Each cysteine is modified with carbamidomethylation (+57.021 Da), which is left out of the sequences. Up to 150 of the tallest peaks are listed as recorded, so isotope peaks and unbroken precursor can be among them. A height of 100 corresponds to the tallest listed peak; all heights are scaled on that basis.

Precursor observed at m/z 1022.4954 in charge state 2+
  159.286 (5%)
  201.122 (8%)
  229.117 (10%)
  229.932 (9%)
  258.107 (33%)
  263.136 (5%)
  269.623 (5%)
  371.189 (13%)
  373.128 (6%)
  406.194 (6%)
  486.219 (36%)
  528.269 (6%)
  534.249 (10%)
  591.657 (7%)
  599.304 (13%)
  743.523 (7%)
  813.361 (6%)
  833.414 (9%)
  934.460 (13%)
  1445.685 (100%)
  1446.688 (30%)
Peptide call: AADLDLPDDLATWLQDSGK, 90%
Molecular formula: C89H138N22O33
Monoisotopic mass: 2042.9797 Da
Bond coverage: 8 of 18
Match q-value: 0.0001
Protein: Uncharacterized protein (TGGT1_275650, A0A125YZ25)
Location: 518-536
Taxon: Toxoplasma gondii
Measured neutral mass: 2042.976 Da
Annotated peaks:
- 201.12: int. DL-CO
- 229.12: int. DL
- 258.11: b3
- 371.19: b4
- 406.19: y4
- 486.22: b5
- 534.25: y5
- 599.30: b6
- 833.41: y7
- 934.46: y8
- 1445.69: y13
- 1446.69: y13 isotope

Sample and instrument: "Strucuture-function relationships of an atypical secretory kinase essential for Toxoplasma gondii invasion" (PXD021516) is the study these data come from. Taxonomy: Toxoplasma gondii GT1. Digestion protease: trypsin. Spectra were acquired on Q Exactive Plus.